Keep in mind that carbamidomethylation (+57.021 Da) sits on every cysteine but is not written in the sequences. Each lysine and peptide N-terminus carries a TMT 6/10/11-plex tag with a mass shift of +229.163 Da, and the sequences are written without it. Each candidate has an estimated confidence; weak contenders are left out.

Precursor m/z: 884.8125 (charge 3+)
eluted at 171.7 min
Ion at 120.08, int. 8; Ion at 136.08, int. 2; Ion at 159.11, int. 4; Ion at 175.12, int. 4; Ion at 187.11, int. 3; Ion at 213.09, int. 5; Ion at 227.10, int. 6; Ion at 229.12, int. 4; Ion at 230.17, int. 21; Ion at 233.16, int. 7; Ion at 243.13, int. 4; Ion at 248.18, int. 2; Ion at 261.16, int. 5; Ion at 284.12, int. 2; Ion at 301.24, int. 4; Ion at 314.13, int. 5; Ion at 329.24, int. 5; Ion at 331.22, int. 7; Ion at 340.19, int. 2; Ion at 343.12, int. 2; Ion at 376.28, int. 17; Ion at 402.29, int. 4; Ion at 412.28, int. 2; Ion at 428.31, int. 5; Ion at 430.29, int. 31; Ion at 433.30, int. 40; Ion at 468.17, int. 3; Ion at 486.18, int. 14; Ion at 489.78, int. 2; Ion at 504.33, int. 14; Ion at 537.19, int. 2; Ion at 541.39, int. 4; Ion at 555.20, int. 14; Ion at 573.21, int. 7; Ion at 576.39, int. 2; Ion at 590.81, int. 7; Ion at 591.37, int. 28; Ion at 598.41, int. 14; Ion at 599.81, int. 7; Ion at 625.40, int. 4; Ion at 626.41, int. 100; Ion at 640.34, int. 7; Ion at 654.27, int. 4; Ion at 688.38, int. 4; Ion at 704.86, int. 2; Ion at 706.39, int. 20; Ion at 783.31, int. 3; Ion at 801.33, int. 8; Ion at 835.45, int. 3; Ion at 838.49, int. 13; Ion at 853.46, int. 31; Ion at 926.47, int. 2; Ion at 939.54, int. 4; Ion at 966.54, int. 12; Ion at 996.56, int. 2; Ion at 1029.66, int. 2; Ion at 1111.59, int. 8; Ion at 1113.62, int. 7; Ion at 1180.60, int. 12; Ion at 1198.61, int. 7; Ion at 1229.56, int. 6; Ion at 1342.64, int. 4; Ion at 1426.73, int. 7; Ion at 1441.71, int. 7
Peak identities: b4 at 626.41, y2 at 433.30, b2 at 430.29, y6 at 853.46, y4 at 591.37, cleaved tag at 230.17, y5 at 706.39, y1 at 376.28, y3 at 504.33, a4 at 598.41, internal-PDTGD at 486.18, b6 at 838.49, y7 at 966.54, b10-H2O at 1180.60, b9 at 1111.59, imm. F at 120.08, y8 at 1113.62, b12 at 1426.73, internal-LF-CO at 233.16, internal-PDTGDS at 573.21, b1 at 331.22, b10 at 1198.61, internal-PDT at 314.13, internal-PD at 213.09, internal-LF at 261.16, internal-SV-CO at 159.11, a2 at 402.29, y5-H2O at 688.38, internal-EL at 243.13, b7 at 939.54, internal-VE at 229.12, y6-H2O at 835.45, internal-SV at 187.11, b2-H2O at 412.28, b8 at 996.56
Putative peptide: TVPVPDTGDSVELFIFDSAGK [secure, 99%]
PTMs: only the fixed ones; Elemental formula: C115[13C]8H192N24[15N]2O38; Precursor mass error: +2.1 ppm; Share of listed intensity explained: 79%; Backbone bonds with an ion: 17 of 20; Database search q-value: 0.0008; Protein match: Intraflagellar transport protein 27 homolog (IFT27, Q9BW83); Protein positions: 48-68; Taxon: Homo sapiens; Precursor neutral mass: 2651.416 Da; Order not fixed by the main ion series: P3-V4, P5-D6, V11-E12

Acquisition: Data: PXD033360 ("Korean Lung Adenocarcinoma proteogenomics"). The origin of the sample is Homo sapiens. Conditions of this sample: material: lung tissue; clinical group: never-smoker lung adenocarcinoma without EGFR or ALK alteration; extract: tryptic peptides, high-pH reversed-phase fraction, global proteome; fraction: 10. The proteins underwent trypsin digestion. Mass spectrometer Q Exactive, fragmentation HCD.